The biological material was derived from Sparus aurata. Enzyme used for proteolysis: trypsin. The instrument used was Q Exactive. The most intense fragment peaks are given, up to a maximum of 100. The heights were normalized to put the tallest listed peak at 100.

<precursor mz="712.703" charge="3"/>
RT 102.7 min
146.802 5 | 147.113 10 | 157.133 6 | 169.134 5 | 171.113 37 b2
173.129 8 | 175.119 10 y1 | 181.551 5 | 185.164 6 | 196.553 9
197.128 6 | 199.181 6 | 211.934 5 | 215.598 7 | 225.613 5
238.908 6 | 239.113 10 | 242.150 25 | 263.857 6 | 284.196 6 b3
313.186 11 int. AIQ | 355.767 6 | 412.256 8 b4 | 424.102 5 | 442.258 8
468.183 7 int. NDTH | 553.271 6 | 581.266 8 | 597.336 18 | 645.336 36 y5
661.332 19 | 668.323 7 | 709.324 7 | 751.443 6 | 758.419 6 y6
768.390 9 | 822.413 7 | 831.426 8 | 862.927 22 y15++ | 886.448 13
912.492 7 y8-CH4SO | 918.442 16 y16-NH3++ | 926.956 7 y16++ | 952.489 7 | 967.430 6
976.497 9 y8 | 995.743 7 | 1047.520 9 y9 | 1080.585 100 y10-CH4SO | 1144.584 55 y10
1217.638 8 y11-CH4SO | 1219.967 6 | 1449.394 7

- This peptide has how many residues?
  Peptide length = 19 residues.

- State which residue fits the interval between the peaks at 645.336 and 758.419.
  A residue mass of 113.084, that of leucine or isoleucine (L/I), matches the observed gap of 113.083.

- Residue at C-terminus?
  Arginine, R.

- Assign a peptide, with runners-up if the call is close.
  VAIQLNDTHPAM[Oxidation]AIPELMR
Confidence: firm

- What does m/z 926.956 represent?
  At m/z 926.956 the ion is y16++, which denotes the last 16 residues (QLNDTHPAMAIPELMR), charge 2+.

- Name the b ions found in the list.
  b2, b3 and b4.